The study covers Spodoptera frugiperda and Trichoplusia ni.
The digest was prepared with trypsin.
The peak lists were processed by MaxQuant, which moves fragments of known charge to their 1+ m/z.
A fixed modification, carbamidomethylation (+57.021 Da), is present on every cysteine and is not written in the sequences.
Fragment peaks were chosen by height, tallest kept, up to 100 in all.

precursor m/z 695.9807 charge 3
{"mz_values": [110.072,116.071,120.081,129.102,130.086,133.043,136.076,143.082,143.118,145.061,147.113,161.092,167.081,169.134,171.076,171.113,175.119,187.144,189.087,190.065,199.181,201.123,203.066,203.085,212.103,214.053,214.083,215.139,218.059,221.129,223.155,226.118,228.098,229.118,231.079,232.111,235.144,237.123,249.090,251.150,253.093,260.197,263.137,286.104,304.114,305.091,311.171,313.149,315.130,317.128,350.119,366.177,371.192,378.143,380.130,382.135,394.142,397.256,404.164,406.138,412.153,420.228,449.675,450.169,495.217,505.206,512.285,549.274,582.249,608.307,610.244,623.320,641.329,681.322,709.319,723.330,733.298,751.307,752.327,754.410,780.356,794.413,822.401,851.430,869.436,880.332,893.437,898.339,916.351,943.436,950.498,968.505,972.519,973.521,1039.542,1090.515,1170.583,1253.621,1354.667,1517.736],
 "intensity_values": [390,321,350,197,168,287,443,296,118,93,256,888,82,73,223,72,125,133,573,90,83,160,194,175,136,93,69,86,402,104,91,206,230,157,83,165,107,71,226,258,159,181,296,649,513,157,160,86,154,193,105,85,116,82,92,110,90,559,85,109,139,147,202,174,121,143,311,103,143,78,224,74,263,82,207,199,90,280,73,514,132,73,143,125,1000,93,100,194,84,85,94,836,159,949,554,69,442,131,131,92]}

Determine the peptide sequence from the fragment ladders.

Neutral precursor mass: 2084.920 Da, from m/z 695.9807 at charge 3+.

y series, reading in from the C-terminus, initial value water plus a proton (19.018):
y1 147.113: +128.095 = K
y2 260.197: +113.084 = L/I
y3 397.256: +137.059 = H
y4 512.285: +115.029 = D
y5 641.329: +129.044 = E
y6 754.410: +113.081 = L/I
y7 869.436: +115.026 = D
y8 968.505: +99.069 = V
y9 1039.542: +71.037 = A
y10 1170.583: +131.041 = M
Mass difference, last y ion to MH+: 915.34 = unidentified residues

b ions in order from the N-terminus, measured from a proton (1.007):
b2 189.087: +188.080 = a gap (could be G + M, or S + T, in either order)
b4 406.138: +217.051 = a gap (could be C(+57.02) + G, in either order)
b5 505.206: +99.068 = V
b ion 916.351: +411.145 = unidentified residues

That gives (188.080 Da)(217.051 Da)V(411.145 Da)MAVDLEDHLK; these steps do not settle the rest. Leu and Ile weigh the same, so both are written L.

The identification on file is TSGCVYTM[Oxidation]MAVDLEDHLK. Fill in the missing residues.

188.080 Da is TS, whose residues add up to 188.080.
217.051 Da is GC[Carbamidomethyl], whose residues add up to 217.052.
411.145 Da is YTM[Oxidation], whose residues add up to 411.146.
The peptide's calculated mass is 2084.922 Da.

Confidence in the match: 0.99
Ion assignments: {"110.072": "immonium H", "129.102": "y1-H2O", "130.086": "y1-NH3", "133.043": "immonium C(cam)", "136.076": "immonium Y", "143.118": "internal-AV-CO", "145.061": "internal-SG", "147.113": "y1", "161.092": "a2", "171.076": "b2-H2O", "171.113": "internal-AV", "189.087": "b2", "190.065": "internal-GC-CO", "201.123": "internal-DL-CO", "203.085": "internal-MA", "218.059": "internal-GC", "223.155": "internal-HL-CO", "228.098": "b3-H2O", "229.118": "internal-DL", "231.079": "internal-TM[Oxidation]-H2O", "235.144": "internal-VY-CO", "249.090": "internal-TM[Oxidation]", "251.150": "internal-HL", "253.093": "internal-DH", "260.197": "y2", "263.137": "internal-VY", "305.091": "internal-SGC", "317.128": "internal-GCV", "350.119": "internal-M[Oxidation]MA", "366.177": "internal-DHL", "378.143": "a4", "380.130": "internal-TM[Oxidation]M", "382.135": "internal-EDH", "394.142": "internal-YTM[Oxidation]-H2O", "397.256": "y3", "406.138": "b4", "412.153": "internal-YTM[Oxidation]", "495.217": "internal-LEDH", "505.206": "b5", "512.285": "y4", "623.320": "y5-H2O", "641.329": "y5", "751.307": "b7-H2O", "754.410": "y6", "851.430": "y7-H2O", "869.436": "y7", "898.339": "b8-H2O", "916.351": "b8", "950.498": "y8-H2O", "968.505": "y8", "1039.542": "y9", "1170.583": "y10", "1253.621": "y11-CH4SO", "1354.667": "y12-CH4SO", "1517.736": "y13-CH4SO"}